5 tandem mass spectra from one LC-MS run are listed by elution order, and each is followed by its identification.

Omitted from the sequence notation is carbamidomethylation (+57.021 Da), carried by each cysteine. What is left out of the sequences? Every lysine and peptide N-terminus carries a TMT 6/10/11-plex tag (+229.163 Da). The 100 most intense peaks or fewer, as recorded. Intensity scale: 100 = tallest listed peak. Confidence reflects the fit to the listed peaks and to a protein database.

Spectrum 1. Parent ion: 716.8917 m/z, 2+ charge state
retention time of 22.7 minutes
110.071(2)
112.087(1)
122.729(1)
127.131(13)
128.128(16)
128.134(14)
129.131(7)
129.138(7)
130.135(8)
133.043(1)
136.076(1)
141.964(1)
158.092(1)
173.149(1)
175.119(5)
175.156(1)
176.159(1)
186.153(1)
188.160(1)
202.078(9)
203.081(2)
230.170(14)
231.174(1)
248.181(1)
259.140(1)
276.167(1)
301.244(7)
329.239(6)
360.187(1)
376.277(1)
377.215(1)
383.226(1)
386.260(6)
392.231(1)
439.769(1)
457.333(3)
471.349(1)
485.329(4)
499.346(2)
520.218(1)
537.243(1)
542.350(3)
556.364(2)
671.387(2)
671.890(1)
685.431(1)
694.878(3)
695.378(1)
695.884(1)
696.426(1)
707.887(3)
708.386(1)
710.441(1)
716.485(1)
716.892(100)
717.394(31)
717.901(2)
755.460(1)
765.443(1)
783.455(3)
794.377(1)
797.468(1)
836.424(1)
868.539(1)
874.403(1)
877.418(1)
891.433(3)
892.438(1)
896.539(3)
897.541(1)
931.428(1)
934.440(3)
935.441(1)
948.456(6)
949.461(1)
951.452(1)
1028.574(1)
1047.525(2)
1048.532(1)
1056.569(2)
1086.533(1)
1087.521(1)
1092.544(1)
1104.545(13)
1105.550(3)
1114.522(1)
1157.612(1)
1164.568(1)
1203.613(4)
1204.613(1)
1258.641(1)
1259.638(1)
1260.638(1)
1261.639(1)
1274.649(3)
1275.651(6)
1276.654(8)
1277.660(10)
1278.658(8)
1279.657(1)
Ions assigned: 112.087 -> imm. R-NH3, 127.131 -> tag reporter, 128.128 -> tag reporter, 128.134 -> tag reporter, 129.131 -> tag reporter, 129.138 -> tag reporter, 130.135 -> tag reporter, 133.043 -> imm. C(cam), 158.092 -> y1-NH3, 175.119 -> y1, 230.170 -> tag ion, 231.174 -> tag ion 13C, 259.140 -> y2-NH3, 276.167 -> y2, 301.244 -> a1, 329.239 -> b1, 360.187 -> y3-NH3, 377.215 -> y3, 386.260 -> b2, 457.333 -> a3, 485.329 -> b3, 520.218 -> y4-NH3, 537.243 -> y4, 542.350 -> b4, 696.426 -> b6, 707.887 -> precursor-H2O^2, 708.386 -> precursor-H2O^2 13C, 716.892 -> precursor^2, 717.394 -> precursor^2 13C, 717.901 -> precursor^2 13C2, 755.460 -> a7, 765.443 -> b7-H2O, 783.455 -> b7, 794.377 -> y7, 868.539 -> a8, 874.403 -> y8-NH3, 891.433 -> y8, 892.438 -> y8 13C, 896.539 -> b8, 897.541 -> b8 13C, 931.428 -> y9-NH3, 948.456 -> y9, 949.461 -> y9 13C, 1028.574 -> a9, 1047.525 -> y10, 1048.532 -> y10 13C, 1056.569 -> b9, 1086.533 -> y11-H2O, 1087.521 -> y11-NH3, 1104.545 -> y11, 1105.550 -> y11 13C, 1157.612 -> b10
Top hit: VGVGPGSICTTR, 0.99
Modifications: only the fixed ones
Cleavages seen: 11 of 11

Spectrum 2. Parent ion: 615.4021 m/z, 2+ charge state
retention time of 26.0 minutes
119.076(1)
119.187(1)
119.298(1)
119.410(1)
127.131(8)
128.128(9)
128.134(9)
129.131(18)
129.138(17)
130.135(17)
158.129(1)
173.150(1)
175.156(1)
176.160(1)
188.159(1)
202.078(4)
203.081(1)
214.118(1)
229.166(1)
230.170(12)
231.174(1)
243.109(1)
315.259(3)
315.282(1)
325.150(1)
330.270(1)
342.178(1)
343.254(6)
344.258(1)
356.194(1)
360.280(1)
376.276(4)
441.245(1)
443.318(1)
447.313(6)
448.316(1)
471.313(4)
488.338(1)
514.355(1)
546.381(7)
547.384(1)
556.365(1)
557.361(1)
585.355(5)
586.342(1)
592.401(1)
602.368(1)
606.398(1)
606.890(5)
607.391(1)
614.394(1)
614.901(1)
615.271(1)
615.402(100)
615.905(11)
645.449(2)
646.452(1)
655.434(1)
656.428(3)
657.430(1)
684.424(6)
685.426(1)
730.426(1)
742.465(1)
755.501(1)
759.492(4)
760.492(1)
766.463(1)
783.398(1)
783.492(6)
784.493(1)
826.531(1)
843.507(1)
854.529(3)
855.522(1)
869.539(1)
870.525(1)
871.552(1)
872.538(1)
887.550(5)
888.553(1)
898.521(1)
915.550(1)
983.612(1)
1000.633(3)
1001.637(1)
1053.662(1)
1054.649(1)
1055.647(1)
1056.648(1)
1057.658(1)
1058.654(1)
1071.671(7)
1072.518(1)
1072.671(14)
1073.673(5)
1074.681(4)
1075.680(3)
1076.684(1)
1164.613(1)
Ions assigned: 127.131 -> tag reporter, 128.128 -> tag reporter, 128.134 -> tag reporter, 129.131 -> tag reporter, 129.138 -> tag reporter, 130.135 -> tag reporter, 214.118 -> internal NV, 230.170 -> tag ion, 231.174 -> tag ion 13C, 243.109 -> internal QN, 315.259 -> a1, 342.178 -> internal QNV, 343.254 -> b1, 344.258 -> b1 13C, 376.276 -> y1, 441.245 -> internal QNVV, 443.318 -> a2, 447.313 -> y2, 448.316 -> y2 13C, 471.313 -> b2, 546.381 -> y3, 547.384 -> y3 13C, 557.361 -> a3, 585.355 -> b3, 606.398 -> precursor-H2O^2, 606.890 -> precursor-NH3^2, 607.391 -> precursor-NH3^2 13C, 615.402 -> precursor^2, 615.905 -> precursor^2 13C, 645.449 -> y4, 646.452 -> y4 13C, 656.428 -> a4, 657.430 -> a4 13C, 684.424 -> b4, 685.426 -> b4 13C, 742.465 -> y5-NH3, 755.501 -> a5, 759.492 -> y5, 760.492 -> y5 13C, 766.463 -> b5-NH3, 783.492 -> b5, 784.493 -> b5 13C, 826.531 -> a6, 854.529 -> b6, 870.525 -> y6-NH3, 887.550 -> y6, 888.553 -> y6 13C
Top hit: LQNVVAK, 0.99
Modifications: only the fixed ones
Cleavages seen: 6 of 6

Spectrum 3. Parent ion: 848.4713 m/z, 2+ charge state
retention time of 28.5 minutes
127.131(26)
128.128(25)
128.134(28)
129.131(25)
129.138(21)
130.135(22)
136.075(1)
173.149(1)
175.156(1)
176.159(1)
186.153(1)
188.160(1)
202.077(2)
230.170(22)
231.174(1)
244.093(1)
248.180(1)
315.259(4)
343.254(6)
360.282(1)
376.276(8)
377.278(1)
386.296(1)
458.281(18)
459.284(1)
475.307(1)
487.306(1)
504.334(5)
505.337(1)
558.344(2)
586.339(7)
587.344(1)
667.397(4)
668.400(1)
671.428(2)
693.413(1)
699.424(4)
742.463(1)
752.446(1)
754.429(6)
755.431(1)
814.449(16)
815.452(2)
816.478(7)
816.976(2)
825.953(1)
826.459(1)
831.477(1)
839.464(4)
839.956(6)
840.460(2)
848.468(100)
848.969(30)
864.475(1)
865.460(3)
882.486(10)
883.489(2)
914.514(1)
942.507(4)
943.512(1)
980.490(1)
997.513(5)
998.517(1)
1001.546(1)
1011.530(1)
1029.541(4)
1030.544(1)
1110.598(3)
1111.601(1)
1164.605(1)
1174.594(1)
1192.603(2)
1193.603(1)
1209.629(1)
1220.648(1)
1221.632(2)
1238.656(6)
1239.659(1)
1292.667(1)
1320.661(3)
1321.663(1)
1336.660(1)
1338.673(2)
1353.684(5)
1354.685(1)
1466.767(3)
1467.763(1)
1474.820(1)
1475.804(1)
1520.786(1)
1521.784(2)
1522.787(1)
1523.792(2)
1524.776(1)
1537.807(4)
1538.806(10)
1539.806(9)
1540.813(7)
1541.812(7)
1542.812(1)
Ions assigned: 127.131 -> tag reporter, 128.128 -> tag reporter, 128.134 -> tag reporter, 129.131 -> tag reporter, 129.138 -> tag reporter, 130.135 -> tag reporter, 136.075 -> imm. Y, 230.170 -> tag ion, 231.174 -> tag ion 13C, 244.093 -> internal DQ, 315.259 -> a1, 343.254 -> b1, 376.276 -> y1, 377.278 -> y1 13C, 458.281 -> b2, 459.284 -> b2 13C, 487.306 -> y2-NH3, 504.334 -> y2, 505.337 -> y2 13C, 558.344 -> a3, 586.339 -> b3, 587.344 -> b3 13C, 667.397 -> y3, 668.400 -> y3 13C, 671.428 -> a4, 699.424 -> b4, 754.429 -> y4, 755.431 -> y4 13C, 814.449 -> b5, 815.452 -> b5 13C, 839.464 -> precursor-H2O^2, 839.956 -> precursor-NH3^2, 840.460 -> precursor-NH3^2 13C, 848.468 -> precursor^2, 848.969 -> precursor^2 13C, 864.475 -> y5-H2O, 865.460 -> y5-NH3, 882.486 -> y5, 883.489 -> y5 13C, 914.514 -> a6, 942.507 -> b6, 943.512 -> b6 13C, 980.490 -> y6-NH3, 997.513 -> y6, 998.517 -> y6 13C, 1001.546 -> a7, 1011.530 -> b7-H2O, 1029.541 -> b7, 1030.544 -> b7 13C, 1110.598 -> y7, 1111.601 -> y7 13C, 1164.605 -> a8, 1174.594 -> b8-H2O, 1192.603 -> b8, 1193.603 -> b8 13C, 1220.648 -> y8-H2O, 1221.632 -> y8-NH3, 1238.656 -> y8, 1239.659 -> y8 13C, 1292.667 -> a9, 1320.661 -> b9, 1321.663 -> b9 13C, 1336.660 -> y9-NH3, 1353.684 -> y9, 1354.685 -> y9 13C
Top hit: LDQLDQSYQK, 0.99
Modifications: only the fixed ones
Cleavages seen: 9 of 9

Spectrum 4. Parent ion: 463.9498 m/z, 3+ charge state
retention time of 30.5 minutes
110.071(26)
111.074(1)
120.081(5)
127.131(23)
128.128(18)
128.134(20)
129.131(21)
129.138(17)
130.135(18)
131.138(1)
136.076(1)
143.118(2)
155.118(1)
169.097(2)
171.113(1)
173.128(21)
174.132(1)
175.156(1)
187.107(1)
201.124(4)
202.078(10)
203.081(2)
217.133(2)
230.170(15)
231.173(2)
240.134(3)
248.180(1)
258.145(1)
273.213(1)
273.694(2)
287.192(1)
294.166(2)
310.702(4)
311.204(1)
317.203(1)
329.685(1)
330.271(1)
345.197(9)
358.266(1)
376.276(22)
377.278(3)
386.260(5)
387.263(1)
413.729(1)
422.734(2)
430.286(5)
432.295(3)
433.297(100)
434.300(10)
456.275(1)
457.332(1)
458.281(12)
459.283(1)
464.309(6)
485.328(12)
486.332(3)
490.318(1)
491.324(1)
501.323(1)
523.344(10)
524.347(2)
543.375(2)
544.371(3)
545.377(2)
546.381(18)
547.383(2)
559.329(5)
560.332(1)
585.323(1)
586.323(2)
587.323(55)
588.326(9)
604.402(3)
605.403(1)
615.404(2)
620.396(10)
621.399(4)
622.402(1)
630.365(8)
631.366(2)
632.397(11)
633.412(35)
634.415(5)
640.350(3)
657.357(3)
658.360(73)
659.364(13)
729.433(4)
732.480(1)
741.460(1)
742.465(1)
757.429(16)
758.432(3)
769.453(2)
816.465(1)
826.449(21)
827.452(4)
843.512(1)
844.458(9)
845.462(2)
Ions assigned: 127.131 -> tag reporter, 128.128 -> tag reporter, 128.134 -> tag reporter, 129.131 -> tag reporter, 129.138 -> tag reporter, 130.135 -> tag reporter, 131.138 -> tag reporter, 143.118 -> internal AV-CO, 169.097 -> internal VS-H2O, 171.113 -> internal AV, 173.128 -> internal SL-CO, 174.132 -> internal SL-CO 13C, 187.107 -> internal VS, 201.124 -> internal SL, 230.170 -> tag ion, 231.173 -> tag ion 13C, 240.134 -> internal AVS-H2O, 258.145 -> internal AVS, 273.694 -> y3^2, 317.203 -> a1, 345.197 -> b1, 358.266 -> y1-H2O, 376.276 -> y1, 377.278 -> y1 13C, 430.286 -> a2, 433.297 -> y2, 434.300 -> y2 13C, 458.281 -> b2, 459.283 -> b2 13C, 546.381 -> y3, 547.383 -> y3 13C, 559.329 -> a3, 560.332 -> a3 13C, 587.323 -> b3, 588.326 -> b3 13C, 615.404 -> y4-H2O, 630.365 -> a4, 631.366 -> a4 13C, 633.412 -> y4, 634.415 -> y4 13C, 640.350 -> b4-H2O, 658.360 -> b4, 659.364 -> b4 13C, 729.433 -> a5, 732.480 -> y5, 757.429 -> b5, 758.432 -> b5 13C, 816.465 -> a6, 826.449 -> b6-H2O, 827.452 -> b6-H2O 13C, 844.458 -> b6, 845.462 -> b6 13C
Top hit: DIEAVSLGK, 0.99
Modifications: only the fixed ones
Cleavages seen: 8 of 8

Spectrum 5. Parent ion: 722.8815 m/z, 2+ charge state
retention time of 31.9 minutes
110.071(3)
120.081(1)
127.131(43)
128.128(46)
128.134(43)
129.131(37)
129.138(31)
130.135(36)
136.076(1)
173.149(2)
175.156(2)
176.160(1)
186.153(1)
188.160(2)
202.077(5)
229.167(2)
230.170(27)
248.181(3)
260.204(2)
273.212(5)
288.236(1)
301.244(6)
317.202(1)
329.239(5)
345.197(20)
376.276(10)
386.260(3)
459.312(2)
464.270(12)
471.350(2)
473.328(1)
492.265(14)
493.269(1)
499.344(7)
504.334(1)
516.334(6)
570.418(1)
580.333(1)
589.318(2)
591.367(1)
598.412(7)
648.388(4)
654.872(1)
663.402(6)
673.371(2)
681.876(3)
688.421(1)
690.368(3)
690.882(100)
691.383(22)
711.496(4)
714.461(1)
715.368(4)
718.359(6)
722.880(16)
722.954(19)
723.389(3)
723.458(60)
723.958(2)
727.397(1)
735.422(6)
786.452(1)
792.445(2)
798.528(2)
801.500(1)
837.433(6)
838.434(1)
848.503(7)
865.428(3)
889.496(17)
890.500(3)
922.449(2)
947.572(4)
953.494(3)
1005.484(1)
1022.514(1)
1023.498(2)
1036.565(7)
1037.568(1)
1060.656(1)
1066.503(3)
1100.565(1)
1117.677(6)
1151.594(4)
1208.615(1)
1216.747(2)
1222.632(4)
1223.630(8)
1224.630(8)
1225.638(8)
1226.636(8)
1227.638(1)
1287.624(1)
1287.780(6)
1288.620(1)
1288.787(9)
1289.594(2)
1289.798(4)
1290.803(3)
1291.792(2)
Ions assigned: 120.081 -> imm. F, 127.131 -> tag reporter, 128.128 -> tag reporter, 128.134 -> tag reporter, 129.131 -> tag reporter, 129.138 -> tag reporter, 130.135 -> tag reporter, 230.170 -> tag ion, 317.202 -> a1, 345.197 -> b1, 376.276 -> y1, 459.312 -> y2-CH4SO, 464.270 -> a2, 492.265 -> b2, 493.269 -> b2 13C, 516.334 -> y3-CH4SO, 580.333 -> y3, 589.318 -> b3, 663.402 -> y4-CH4SO, 690.368 -> a4, 690.882 -> precursor-CH4SO^2, 691.383 -> precursor-CH4SO^2 13C, 718.359 -> b4, 722.880 -> precursor^2, 727.397 -> y4, 792.445 -> y5-CH4SO, 837.433 -> a5, 838.434 -> a5 13C, 865.428 -> b5, 889.496 -> y6-CH4SO, 890.500 -> y6-CH4SO 13C, 922.449 -> b6, 953.494 -> y6, 1005.484 -> b7-CH4SO, 1036.565 -> y7-CH4SO, 1037.568 -> y7-CH4SO 13C, 1100.565 -> y7
Top hit: DFPEFGM[Oxidation]K, 0.99
Modifications: oxidation on M7
Cleavages seen: 7 of 7

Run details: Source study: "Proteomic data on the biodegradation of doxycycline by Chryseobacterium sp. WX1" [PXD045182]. Biological source: Chryseobacterium sp. P567. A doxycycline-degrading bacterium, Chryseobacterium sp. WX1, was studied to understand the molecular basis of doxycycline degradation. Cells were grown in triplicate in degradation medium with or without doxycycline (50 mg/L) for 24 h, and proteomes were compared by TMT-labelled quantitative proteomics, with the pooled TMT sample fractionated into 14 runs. The sample was digested using trypsin. The spectra come from Orbitrap Exploris 480, and fragmentation was by HCD.